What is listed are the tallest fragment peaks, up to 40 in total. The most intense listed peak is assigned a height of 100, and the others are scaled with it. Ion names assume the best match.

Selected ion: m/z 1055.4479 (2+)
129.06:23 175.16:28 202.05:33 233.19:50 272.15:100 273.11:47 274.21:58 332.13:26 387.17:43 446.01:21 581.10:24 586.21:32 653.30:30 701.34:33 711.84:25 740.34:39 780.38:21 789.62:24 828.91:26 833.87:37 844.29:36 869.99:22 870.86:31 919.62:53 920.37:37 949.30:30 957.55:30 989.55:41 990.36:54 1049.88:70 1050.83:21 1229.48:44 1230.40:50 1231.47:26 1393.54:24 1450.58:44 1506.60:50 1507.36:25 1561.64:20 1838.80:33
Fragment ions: 175.16: y1, 653.30: y7, 740.34: y8, 1229.48: y15, 1506.60: y18, 789.62: y19^2, 870.86: y20^2, 919.62: y21^2, 202.05: b2, 272.15: y3-17, 780.38: y19-18^2, 586.21: b6-18, 701.34: b8-17
Assignment: NSAPYAGGYGGGSGSSSSGYGGGR
Match probability: 0.90
Next best: none found
Elemental formula: C86H124N28O35
Error: +1.4 ppm
Matched intensity: 35%
Cleavages seen: 9 of 23
Order not fixed by the main ion series: N1-S2, G7-Y9, G10-S16, S18-G23

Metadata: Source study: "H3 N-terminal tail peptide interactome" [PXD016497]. Origin (species): Xenopus laevis. Sample details: material: egg extract; extract: biotinylated H3.3 N-terminal tail peptide pull-down, streptavidin beads. Digestion: trypsin. Fragmentation was carried out by HCD, with Orbitrap Fusion as the instrument. Fragment m/z values are accurate only to about 0.5.